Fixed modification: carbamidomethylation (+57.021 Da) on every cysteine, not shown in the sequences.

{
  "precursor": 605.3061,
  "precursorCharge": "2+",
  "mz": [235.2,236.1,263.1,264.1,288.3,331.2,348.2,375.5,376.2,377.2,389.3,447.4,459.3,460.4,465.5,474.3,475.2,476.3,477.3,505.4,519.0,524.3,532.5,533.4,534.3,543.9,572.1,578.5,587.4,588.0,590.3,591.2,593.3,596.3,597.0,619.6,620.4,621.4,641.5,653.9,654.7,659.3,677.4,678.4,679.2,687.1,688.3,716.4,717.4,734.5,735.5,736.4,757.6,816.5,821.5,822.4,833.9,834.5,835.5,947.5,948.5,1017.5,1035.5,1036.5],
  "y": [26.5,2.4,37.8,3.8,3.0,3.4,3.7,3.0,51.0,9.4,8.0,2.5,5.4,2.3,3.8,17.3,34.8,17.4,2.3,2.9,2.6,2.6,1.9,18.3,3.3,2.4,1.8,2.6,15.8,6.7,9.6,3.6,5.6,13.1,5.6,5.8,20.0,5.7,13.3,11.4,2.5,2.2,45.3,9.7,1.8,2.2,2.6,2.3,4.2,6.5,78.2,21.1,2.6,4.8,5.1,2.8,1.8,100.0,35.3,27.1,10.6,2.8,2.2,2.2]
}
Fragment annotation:
m/z 235.2: a2
m/z 263.1: b2
m/z 288.3: y2
m/z 348.2: a3
m/z 376.2: b3
m/z 377.2: b3+i
m/z 389.3: y3
m/z 447.4: a4
m/z 459.3: y4-NH3
m/z 460.4: y4-NH3+i
m/z 474.3: y9^2
m/z 475.2: b4
m/z 476.3: y4
m/z 477.3: y4+i
m/z 533.4: y5
m/z 534.3: y5+i
m/z 590.3: b5
m/z 591.2: b5+i
m/z 596.3: precursor-H2O^2
m/z 620.4: y6
m/z 621.4: y6+i
m/z 659.3: b6-H2O
m/z 677.4: b6
m/z 678.4: b6+i
m/z 716.4: b7-H2O
m/z 734.5: b7
m/z 735.5: y7
m/z 736.4: y7+i
m/z 816.5: y8-H2O
m/z 821.5: b8
m/z 822.4: b8+i
m/z 834.5: y8
m/z 835.5: y8+i
m/z 947.5: y9
m/z 948.5: y9+i
m/z 1017.5: b10-H2O
m/z 1035.5: b10
Call: DFIVDSGSTIR
How sure: 99%
Next best: -
Modifications: none
Formula: C52H84N14O19
Calculated mass: 1208.6037 Da
Error: -5.0 ppm
Intensity explained: 85%
Bonds covered: 9 of 10
Observed mass: 1208.598 Da
Stretches of unproven order: D1-F2

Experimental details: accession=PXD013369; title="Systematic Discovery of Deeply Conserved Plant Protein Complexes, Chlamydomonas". Source organism: Chlamydomonas reinhardtii. Experimental condition: run type: fraction series; strain: UTEX 2337 (cell wall-less); material: whole cells; extract: nuclear extract (CelLytic PN kit); method: size exclusion fractionation (BioSep-SEC-s4000), Orbitrap Fusion; fraction: 34. The digest was prepared with trypsin. The fragment scans are low resolution (about ±0.5 m/z).